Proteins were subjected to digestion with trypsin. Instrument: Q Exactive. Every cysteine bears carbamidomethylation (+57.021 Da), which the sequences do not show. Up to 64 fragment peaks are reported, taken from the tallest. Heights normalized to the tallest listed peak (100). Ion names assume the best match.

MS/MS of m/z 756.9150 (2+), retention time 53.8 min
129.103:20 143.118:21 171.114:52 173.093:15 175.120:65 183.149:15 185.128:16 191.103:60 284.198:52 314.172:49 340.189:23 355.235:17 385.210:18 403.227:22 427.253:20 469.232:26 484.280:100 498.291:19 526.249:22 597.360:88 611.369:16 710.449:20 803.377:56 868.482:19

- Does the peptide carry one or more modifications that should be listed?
  No.

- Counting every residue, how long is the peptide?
  The peptide is 15 residues long.

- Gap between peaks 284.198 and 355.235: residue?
  gap=71.037; residue=alanine (A); residue mass=71.037

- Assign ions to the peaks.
  191.10: y2
803.38: y8
171.11: b2
284.20: b3
355.24: b4
484.28: b5
597.36: b6
710.45: b7
173.09: y2-H2O
143.12: a2
185.13: internal IA
314.17: internal IAE
340.19: internal PIE
427.25: internal IAEI
469.23: internal PIEE
526.25: internal PIEEG

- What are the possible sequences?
  AVIAEILPIEEGSTA (0.99)

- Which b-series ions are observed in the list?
  b2, b3, b4, b5, b6 and b7.

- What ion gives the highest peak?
  It is b5 at m/z 484.280: the first 5 residues (AVIAE), charge 1+.

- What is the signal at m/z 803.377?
  m/z 803.377 is assigned as y8, that is, the last 8 residues (PIEEGSTA), charge 1+.

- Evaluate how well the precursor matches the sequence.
  A theoretical m/z of 756.9114 puts the error at +4.7 ppm.